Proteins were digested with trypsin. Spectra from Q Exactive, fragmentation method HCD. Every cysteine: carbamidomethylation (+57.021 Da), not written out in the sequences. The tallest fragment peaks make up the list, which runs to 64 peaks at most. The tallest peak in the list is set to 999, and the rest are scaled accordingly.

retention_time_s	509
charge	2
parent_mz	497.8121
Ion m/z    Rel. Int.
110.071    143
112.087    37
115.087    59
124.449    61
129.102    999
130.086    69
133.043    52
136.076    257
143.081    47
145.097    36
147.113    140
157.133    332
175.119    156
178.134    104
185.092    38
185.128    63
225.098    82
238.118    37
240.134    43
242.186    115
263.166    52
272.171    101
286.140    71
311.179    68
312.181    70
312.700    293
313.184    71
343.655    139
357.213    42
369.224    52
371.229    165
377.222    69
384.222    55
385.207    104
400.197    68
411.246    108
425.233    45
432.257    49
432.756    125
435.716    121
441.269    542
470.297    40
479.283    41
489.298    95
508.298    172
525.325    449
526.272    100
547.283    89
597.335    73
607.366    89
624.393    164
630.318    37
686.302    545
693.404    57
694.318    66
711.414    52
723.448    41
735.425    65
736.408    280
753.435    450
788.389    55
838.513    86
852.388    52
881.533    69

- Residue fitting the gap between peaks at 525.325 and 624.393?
  The match is valine (V): gap 99.068, residue mass 99.068.

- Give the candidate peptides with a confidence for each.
  IKEVPRPR
Chance of being right: 99%

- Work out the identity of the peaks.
  112.087 R-NH3 immonium, 175.119 y1, 242.186 b2, 263.166 y4++, 272.171 y2, 312.700 y5++, 357.213 internal KEV, 371.229 b3, 377.222 y6++, 411.246 y3-NH3, 432.756 y7-NH3++, 441.269 y7++, 470.297 b4, 489.298 prec-NH3++, 508.298 y4-NH3, 525.325 y4, 607.366 y5-NH3, 624.393 y5, 723.448 b6, 735.425 y6-H2O, 736.408 y6-NH3, 753.435 y6, 881.533 y7

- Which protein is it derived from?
  NADPH:adrenodoxin oxidoreductase, mitochondrial (FDXR, P22570), residues 266 to 273.

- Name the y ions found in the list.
  y1, y2, y4, y5, y6 and y7.

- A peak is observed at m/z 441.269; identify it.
  That peak, m/z 441.269, is y7++: the last 7 residues (KEVPRPR), charge 2+.

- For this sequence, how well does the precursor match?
  Against the calculated m/z of 497.8115, the error is +1.3 ppm.